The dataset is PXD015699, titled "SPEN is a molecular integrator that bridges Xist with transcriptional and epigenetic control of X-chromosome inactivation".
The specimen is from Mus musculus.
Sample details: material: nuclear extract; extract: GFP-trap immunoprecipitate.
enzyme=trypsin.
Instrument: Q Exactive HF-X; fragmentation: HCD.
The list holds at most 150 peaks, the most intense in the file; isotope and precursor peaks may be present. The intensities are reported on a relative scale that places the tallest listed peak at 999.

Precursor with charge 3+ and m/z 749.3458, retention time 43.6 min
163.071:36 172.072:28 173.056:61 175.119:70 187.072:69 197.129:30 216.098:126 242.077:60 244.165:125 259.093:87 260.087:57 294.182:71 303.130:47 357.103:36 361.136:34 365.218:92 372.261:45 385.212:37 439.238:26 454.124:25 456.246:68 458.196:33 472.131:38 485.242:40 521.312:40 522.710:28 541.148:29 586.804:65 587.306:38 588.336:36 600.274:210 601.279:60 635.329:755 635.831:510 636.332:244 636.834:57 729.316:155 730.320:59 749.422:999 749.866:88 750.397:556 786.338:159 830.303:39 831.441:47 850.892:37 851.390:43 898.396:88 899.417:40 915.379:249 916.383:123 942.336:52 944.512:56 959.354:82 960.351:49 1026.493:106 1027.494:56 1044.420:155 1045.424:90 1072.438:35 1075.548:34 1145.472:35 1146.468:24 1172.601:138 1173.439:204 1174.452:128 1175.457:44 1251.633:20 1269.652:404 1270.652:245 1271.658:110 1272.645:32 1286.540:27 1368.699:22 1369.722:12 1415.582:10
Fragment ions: y2 = 244.165, y3 = 372.261, y5 = 588.336, y8 = 944.512, y9 = 1075.548, y10 = 1172.601, y10²⁺ = 586.804, y11 = 1269.652, y11²⁺ = 635.329, b2 = 173.056, b3 = 260.087, y11-H2O = 1251.633, b3-H2O = 242.077, b4-H2O = 357.103, b5-NH3 = 472.131, int. VP = 197.129, int. SQ = 216.098, int. VPP = 294.182, int. SSQ = 303.130, int. PPML = 439.238, y10²⁺+i = 587.306, y11²⁺+i = 635.831, y11²⁺+2i = 636.332, y11²⁺+3i = 636.834, y11+i = 1270.652, y11+2i = 1271.658
Suggested sequence: GDSDNSSSQVPPMLQDTDKPK (confident)
Chemical formula: C91H148N26O38S
Mass error: -0.6 ppm
Explained intensity: 42%
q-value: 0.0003
Taxon: Mus musculus
Measured neutral mass: 2245.016 Da
Stretches of unproven order: G1-D2, D4-V10, L14-D16, T17-D18, P20-K21